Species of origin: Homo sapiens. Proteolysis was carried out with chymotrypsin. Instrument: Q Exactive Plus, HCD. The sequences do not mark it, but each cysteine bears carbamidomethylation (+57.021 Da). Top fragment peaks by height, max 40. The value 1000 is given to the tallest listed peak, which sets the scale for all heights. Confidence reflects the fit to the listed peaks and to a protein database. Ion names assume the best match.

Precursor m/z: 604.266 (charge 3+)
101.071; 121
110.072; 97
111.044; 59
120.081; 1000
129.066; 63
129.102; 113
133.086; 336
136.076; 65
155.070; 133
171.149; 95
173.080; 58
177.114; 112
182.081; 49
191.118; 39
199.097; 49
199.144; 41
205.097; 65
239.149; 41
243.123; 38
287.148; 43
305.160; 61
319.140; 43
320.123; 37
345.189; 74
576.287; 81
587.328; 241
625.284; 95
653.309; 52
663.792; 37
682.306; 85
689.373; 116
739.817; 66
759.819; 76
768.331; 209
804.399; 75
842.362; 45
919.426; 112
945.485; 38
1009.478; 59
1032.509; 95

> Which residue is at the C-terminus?
Y = tyrosine.

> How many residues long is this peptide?
A total of 16 residues.

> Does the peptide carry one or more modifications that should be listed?
No, none.

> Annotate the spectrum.
182.081	y1 +Y
319.140	y2 +H
576.287	y4 +RT
689.373	y5 +I
345.189	y5(2+)
804.399	y6 +D
919.426	y7 +D
1032.509	y8 +L
625.284	y10(2+) +GC
682.306	y11(2+) +N
739.817	y12(2+) +D
768.331	y13(2+) +G
129.066	b2 +GA
759.819	y13-NH3(2+)
101.071	a2
205.097	internal-FG
320.123	internal-FGD
110.072	Imm-H
120.081	Imm-F
136.076	Imm-Y

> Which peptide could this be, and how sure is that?
GAFGDNGCLDDIRTHY
Certainty: 99%

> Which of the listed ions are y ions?
y1, y2, y4, y5, y6, y7, y8, y10, y11, y12 and y13.

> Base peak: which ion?
What appears at m/z 120.081 is Imm-F, namely the immonium ion of phenylalanine.

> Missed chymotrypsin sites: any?
Cleavage did not occur after F3 and L9; the total is 2.

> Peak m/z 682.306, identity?
What appears at m/z 682.306 is y11(2+), namely the last 11 residues (NGCLDDIRTHY), charge 2+.